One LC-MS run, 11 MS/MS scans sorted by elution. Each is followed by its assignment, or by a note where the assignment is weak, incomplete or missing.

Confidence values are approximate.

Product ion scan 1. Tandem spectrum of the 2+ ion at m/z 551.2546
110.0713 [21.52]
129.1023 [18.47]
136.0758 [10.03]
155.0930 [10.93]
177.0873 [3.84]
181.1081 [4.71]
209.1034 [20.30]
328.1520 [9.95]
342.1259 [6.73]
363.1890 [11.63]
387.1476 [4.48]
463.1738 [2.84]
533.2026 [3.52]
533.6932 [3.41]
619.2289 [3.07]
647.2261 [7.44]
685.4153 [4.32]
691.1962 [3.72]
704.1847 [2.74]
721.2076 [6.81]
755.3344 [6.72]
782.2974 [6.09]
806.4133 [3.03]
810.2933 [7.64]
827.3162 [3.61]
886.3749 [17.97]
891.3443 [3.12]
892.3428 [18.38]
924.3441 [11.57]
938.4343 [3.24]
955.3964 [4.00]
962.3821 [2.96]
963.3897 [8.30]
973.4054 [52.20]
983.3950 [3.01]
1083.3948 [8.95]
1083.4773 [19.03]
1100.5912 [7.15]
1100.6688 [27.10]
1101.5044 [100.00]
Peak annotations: 755.3344 (y_6), 886.3749 (y_7 +M), 973.4054 (y_8 +S), 955.3964 (y_8-H2O), 1101.5044 (parent), 136.0758 (imm Y)
Likeliest peptide: KSMTSRDNY (90%)
Chemical formula: C44H72N14O17S
Precursor mass error: +2.3 ppm
Matched intensity: 40%
Protein match: RNA demethylase ALKBH5 (ALKBH5, Q6P6C2)
Location: 15-23
Precursor neutral mass: 1100.495 Da

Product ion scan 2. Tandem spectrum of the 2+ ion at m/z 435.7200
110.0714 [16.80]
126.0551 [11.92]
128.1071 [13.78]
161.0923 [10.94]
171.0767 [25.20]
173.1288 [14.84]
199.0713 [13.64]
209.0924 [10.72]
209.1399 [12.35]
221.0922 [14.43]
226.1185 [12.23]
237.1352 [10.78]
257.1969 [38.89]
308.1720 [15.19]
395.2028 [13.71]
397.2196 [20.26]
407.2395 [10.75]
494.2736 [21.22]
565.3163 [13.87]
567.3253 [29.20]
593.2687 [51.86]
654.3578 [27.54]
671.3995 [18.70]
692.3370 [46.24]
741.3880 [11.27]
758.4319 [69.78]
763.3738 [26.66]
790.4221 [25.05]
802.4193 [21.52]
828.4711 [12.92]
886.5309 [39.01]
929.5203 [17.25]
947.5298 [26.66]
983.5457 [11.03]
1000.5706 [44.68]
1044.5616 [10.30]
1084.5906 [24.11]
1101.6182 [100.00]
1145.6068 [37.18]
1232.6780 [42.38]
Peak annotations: 161.0923 (y_2 +AA), 397.2196 (y_4 +HV), 567.3253 (y_6 +GI), 654.3578 (y_7 +S), 741.3880 (y_8 +S), 199.0713 (b_2-H2O), 593.2687 (b_6-H2O), 692.3370 (b_7-H2O), 763.3738 (b_8-H2O), 308.1720 (internal GIH), 395.2028 (internal SGIH), 407.2395 (internal GIHV), 110.0714 (imm H)
Likeliest peptide: ESSGIHVAA (99%)
Chemical formula: C36H59N11O14
Precursor mass error: +1.3 ppm
Matched intensity: 30%
Protein match: Multifunctional protein CAD (CAD, P27708)
Location: 77-85
Precursor neutral mass: 869.425 Da

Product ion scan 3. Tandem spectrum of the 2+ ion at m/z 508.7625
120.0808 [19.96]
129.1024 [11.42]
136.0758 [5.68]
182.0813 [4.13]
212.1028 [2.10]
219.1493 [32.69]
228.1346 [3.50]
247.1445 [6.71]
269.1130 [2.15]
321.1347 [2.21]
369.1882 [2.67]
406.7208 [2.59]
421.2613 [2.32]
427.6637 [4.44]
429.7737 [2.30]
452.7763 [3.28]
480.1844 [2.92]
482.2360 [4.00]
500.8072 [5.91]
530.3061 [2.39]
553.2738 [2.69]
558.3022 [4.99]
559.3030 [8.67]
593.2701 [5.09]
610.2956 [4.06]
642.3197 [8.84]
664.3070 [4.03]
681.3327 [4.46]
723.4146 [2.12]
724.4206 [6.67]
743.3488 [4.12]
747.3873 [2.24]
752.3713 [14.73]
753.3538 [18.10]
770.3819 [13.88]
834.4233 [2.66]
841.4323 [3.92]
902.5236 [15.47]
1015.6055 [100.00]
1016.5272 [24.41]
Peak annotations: 642.3197 (y_7), 770.3819 (y_8 +Q), 247.1445 (b_2 +FV), 743.3488 (b_7), 752.3713 (y_8-H2O), 753.3538 (y_8-NH3), 219.1493 (a_2), 120.0808 (imm F)
Likeliest peptide: FVQSGSHLAA (90%)
Chemical formula: C45H69N13O14
Precursor mass error: +1.7 ppm
Matched intensity: 32%
Protein match: Catalase (CAT, P04040)
Location: 512-521
Precursor neutral mass: 1015.510 Da

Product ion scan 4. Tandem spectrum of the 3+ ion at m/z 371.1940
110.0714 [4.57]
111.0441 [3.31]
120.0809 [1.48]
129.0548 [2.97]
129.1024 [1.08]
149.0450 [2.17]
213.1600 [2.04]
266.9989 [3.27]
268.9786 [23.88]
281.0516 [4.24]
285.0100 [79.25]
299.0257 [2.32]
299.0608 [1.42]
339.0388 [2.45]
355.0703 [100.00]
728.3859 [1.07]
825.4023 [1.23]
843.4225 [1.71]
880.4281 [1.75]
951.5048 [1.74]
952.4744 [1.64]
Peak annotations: 843.4225 (b_7), 825.4023 (b_7-H2O), 110.0714 (imm H), 120.0809 (imm F)
Likeliest peptide: HRFESVSHL (60%) / none of these (40%)
Precursor neutral mass: 1110.560 Da

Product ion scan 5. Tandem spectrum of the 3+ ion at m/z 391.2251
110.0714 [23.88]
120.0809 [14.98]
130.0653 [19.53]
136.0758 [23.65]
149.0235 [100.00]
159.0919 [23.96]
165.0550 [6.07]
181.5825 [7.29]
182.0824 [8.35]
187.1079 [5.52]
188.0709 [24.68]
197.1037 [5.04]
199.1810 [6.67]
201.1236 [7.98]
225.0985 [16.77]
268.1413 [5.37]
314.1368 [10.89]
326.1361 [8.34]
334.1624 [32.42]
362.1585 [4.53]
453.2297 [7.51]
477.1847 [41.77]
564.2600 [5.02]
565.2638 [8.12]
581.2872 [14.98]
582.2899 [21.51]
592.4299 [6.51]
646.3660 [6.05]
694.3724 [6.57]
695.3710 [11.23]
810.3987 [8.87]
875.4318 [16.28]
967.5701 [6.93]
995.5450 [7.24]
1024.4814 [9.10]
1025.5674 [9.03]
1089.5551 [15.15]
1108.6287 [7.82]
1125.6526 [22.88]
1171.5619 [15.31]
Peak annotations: 967.5701 (b_8), 592.4299 (b_5-H2O), 199.1810 (a_2), 159.0919 (imm W)
Likeliest peptide: LIRKVNENW (60%) / none of these (40%)
Precursor neutral mass: 1170.653 Da
Probably co-isolated: HSHDLQRMF, charge 3, m/z 390.85; its peaks: 225.0985 (b_2), 362.1585 (b_3), 453.2297 (y_3), 477.1847 (b_4), 581.2872 (y_4), 694.3724 (y_5)

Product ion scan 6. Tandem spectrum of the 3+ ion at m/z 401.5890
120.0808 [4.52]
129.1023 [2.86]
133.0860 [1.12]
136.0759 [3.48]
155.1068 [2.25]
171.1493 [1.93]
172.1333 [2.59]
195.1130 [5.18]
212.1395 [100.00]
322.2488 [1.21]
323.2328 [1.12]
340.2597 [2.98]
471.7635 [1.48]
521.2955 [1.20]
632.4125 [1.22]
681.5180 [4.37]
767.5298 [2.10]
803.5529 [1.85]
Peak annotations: 632.4125 (y_5), 212.1395 (b_2-H2O), 120.0808 (imm F)
Likeliest peptide: KTVIEPLKKF (60%) / none of these (40%)
Precursor neutral mass: 1201.745 Da

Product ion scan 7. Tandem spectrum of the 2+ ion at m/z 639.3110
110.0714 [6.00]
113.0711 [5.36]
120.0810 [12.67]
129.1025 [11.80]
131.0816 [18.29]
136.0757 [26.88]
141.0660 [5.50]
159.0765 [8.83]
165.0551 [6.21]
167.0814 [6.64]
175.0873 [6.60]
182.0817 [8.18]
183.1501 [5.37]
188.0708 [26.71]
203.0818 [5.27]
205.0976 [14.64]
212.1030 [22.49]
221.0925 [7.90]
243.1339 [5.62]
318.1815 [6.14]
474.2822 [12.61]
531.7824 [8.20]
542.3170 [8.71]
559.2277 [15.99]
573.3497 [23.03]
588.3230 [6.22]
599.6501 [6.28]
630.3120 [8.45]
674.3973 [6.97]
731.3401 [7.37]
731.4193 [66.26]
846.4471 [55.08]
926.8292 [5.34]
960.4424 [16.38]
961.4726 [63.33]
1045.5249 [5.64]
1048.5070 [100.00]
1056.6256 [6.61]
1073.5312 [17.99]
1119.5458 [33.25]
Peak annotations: 205.0976 (y_1 +W), 318.1815 (y_2 +I), 474.2822 (y_3 +R), 573.3497 (y_4 +V), 674.3973 (y_5 +T), 731.4193 (y_6 +G), 846.4471 (y_7 +D), 961.4726 (y_8 +D), 1048.5070 (y_9 +S), 1119.5458 (y_10 +A), 159.0765 (b_2 +AS), 960.4424 (b_10), 1073.5312 (b_11 +I), 141.0660 (b_2-H2O), 212.1030 (b_3-H2O), 131.0816 (a_2), 1045.5249 (a_11), 630.3120 (parent-H2O++)
Likeliest peptide: ASASDDGTVRIW (99%)
Chemical formula: C54H84N16O20
Precursor mass error: +2.1 ppm
Matched intensity: 70%
Protein match: WD repeat-containing protein 26 (WDR26, Q9H7D7)
Location: 630-641
Precursor neutral mass: 1276.607 Da

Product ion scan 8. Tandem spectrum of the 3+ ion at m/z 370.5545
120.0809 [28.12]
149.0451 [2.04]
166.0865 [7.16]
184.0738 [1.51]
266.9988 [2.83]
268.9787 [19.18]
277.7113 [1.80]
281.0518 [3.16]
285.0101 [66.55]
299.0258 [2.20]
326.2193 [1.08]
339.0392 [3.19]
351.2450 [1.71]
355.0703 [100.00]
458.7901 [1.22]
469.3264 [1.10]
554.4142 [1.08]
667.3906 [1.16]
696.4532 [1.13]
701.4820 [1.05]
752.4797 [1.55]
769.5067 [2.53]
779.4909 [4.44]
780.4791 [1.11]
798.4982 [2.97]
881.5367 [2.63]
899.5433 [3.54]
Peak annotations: 166.0865 (y_1 +F), 469.3264 (b_4), 696.4532 (b_6 +IN), 779.4909 (b_7-H2O), 780.4791 (b_7-NH3), 120.0809 (imm F)
Likeliest peptide: RIKAINTFF (90%)
Chemical formula: C53H84N14O12
Precursor mass error: +2.1 ppm
Matched intensity: 16%
Protein match: La-related protein 4 (LARP4, Q71RC2)
Location: 270-278
Precursor neutral mass: 1108.642 Da

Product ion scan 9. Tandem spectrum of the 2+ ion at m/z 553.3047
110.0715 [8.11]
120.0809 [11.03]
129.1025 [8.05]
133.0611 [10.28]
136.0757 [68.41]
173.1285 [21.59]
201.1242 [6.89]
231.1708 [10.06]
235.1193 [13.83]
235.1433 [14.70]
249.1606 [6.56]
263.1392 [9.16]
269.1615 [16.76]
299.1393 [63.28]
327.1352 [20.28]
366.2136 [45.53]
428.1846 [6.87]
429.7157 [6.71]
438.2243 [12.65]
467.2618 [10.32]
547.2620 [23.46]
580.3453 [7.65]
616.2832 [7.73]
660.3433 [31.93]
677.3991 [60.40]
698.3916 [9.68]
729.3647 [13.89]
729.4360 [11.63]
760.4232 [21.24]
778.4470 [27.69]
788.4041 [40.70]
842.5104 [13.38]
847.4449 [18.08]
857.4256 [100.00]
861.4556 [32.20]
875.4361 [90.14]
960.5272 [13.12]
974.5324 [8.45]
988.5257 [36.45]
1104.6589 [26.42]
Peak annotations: 231.1708 (y_2 +LV), 547.2620 (b_4), 660.3433 (b_5 +I), 788.4041 (b_6 +Q), 875.4361 (b_7 +S), 438.2243 (b_7++), 988.5257 (b_8 +L), 857.4256 (b_7-H2O), 429.7157 (b_7-NH3++), 847.4449 (a_7), 960.5272 (a_8), 120.0809 (imm F)
Likeliest peptide: FRNEIQSLV (99%)
Chemical formula: C49H80N14O15
Precursor mass error: +1.9 ppm
Matched intensity: 41%
Protein match: Tumor necrosis factor receptor superfamily member 6 (FAS, P25445)
Location: 327-335
Precursor neutral mass: 1104.595 Da
Probably co-isolated: YYTPITPHL, charge 2, m/z 552.79; its peaks: 269.1615 (y_2), 327.1352 (b_2), 366.2136 (y_3), 428.1846 (b_3), 467.2618 (y_4), 580.3453 (y_5), 677.3991 (y_6), 778.4470 (y_7)

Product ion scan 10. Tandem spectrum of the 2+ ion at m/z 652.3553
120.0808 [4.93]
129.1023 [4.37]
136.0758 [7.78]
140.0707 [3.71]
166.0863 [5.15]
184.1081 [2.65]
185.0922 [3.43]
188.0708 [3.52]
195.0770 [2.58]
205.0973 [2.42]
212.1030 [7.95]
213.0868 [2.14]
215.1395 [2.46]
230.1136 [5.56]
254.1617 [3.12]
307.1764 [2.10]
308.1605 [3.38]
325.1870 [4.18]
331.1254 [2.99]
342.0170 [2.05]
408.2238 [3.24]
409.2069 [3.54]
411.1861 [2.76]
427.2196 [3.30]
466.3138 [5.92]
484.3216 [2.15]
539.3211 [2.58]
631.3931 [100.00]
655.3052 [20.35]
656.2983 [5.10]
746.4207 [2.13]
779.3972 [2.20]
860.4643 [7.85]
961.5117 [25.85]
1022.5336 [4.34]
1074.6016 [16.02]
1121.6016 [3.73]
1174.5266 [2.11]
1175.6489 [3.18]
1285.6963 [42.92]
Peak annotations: 166.0863 (y_1 +F), 631.3931 (y_5), 746.4207 (y_6 +D), 860.4643 (y_7 +N), 961.5117 (y_8 +T), 1074.6016 (y_9 +I), 1175.6489 (y_10 +T), 230.1136 (b_2 +QT), 212.1030 (b_2-H2O), 213.0868 (b_2-NH3), 325.1870 (b_3-H2O), 427.2196 (b_4-NH3), 655.3052 (b_6-H2O), 1022.5336 (b_9-NH3), 1121.6016 (b_10-NH3), 215.1395 (internal TI), 254.1617 (internal PR), 331.1254 (internal TND), 466.3138 (internal PRLV), 120.0808 (imm F)
Likeliest peptide: QTITNDPRLVF (99%)
Chemical formula: C58H94N16O18
Precursor mass error: +2.2 ppm
Matched intensity: 69%
Protein match: Collagen alpha-3(VI) chain (COL6A3, P12111)
Location: 1584-1594
Precursor neutral mass: 1302.696 Da

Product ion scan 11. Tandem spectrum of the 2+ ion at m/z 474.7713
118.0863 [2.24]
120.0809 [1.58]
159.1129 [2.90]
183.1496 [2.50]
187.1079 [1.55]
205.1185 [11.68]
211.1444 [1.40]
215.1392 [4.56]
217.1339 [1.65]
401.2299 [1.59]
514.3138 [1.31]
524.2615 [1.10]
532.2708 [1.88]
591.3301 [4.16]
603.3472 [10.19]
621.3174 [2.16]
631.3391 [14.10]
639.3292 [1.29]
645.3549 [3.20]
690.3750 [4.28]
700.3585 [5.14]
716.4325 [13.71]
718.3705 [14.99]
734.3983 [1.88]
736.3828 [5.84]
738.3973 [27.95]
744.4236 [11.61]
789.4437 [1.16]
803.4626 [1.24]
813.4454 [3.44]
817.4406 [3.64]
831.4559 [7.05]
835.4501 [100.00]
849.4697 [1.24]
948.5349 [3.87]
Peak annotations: 118.0863 (y_1 +V), 205.1185 (y_2 +S), 591.3301 (y_5 +RMV), 738.3973 (y_6 +F), 835.4501 (y_7 +P), 211.1444 (b_2 +LP), 514.3138 (b_4 +FR), 645.3549 (b_5 +M), 744.4236 (b_6 +V), 831.4559 (b_7 +S), 187.1079 (y_2-H2O), 817.4406 (y_7-H2O), 813.4454 (b_7-H2O), 183.1496 (a_2), 716.4325 (a_6), 803.4626 (a_7), 948.5349 (parent), 401.2299 (internal PFR), 532.2708 (internal PFRM), 631.3391 (internal PFRMV), 718.3705 (internal PFRMVS), 120.0809 (imm F)
Likeliest peptide: LPFRMVSV (99%)
Chemical formula: C44H73N11O10S
Precursor mass error: +1.9 ppm
Matched intensity: 84%
Protein match: N-formyl peptide receptor 3 (FPR3, P25089)
Location: 78-85
Precursor neutral mass: 947.528 Da

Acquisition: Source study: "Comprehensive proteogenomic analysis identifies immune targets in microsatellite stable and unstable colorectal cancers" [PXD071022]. The specimen is from Homo sapiens. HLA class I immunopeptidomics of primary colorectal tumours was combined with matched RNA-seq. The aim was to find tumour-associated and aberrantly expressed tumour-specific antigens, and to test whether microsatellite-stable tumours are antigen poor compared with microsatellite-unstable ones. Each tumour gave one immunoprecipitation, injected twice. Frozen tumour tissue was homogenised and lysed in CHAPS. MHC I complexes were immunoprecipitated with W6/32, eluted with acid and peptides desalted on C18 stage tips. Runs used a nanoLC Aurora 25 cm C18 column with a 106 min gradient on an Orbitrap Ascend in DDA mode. The sample: material: primary tumor tissue (colon); clinical group: colorectal adenocarcinoma; extract: HLA class I peptides (W6/32 immunoprecipitation). Note that the peptides were measured with no protease digestion. Data acquired on Orbitrap Ascend.